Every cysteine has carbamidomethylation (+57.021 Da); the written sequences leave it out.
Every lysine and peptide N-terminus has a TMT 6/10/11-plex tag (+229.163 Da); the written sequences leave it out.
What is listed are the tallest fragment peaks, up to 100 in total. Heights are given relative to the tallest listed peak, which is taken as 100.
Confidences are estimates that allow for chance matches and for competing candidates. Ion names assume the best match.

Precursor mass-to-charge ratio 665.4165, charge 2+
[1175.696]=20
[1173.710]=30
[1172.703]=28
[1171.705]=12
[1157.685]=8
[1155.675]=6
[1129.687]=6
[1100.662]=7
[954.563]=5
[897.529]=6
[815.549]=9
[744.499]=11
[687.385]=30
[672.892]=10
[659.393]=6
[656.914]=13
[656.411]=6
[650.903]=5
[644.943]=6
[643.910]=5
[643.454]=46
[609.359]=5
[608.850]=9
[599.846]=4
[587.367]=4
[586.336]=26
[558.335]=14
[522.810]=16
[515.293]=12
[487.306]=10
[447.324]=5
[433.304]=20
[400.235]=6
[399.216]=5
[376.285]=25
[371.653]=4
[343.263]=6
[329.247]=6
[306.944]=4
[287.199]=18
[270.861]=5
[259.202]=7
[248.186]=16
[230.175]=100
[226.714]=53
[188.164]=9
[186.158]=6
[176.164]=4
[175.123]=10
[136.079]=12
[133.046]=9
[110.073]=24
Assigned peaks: whole tag 230.175, y4+ 643.454, b5+ 687.385, b4+ 586.336, y1+ 376.285, y2+ 433.304, b1+ 287.199, a4+ 558.335, b3+ 515.293, y5+ 744.499, a3+ 487.306, y6+ 815.549, a1+ 259.202, a5+ 659.393, b7+ 897.529, p-H2O++ 656.411, b8+ 954.563
Best hit: GPMATPIGK
Certainty: confident
Chemical formula: C54[13C]8H106N12[15N]2O15S
Precursor error: +22.0 ppm
Cleavages seen: 6 of 8
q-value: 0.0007
Measured neutral mass: 1328.818 Da

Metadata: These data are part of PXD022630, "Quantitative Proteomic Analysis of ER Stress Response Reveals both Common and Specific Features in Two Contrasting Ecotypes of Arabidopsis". The specimen is from Arabidopsis thaliana. Experimental condition: material: whole seedlings. Peptides were generated by digestion with trypsin. Mass spectrometer: Q Exactive. Fragmentation method: HCD.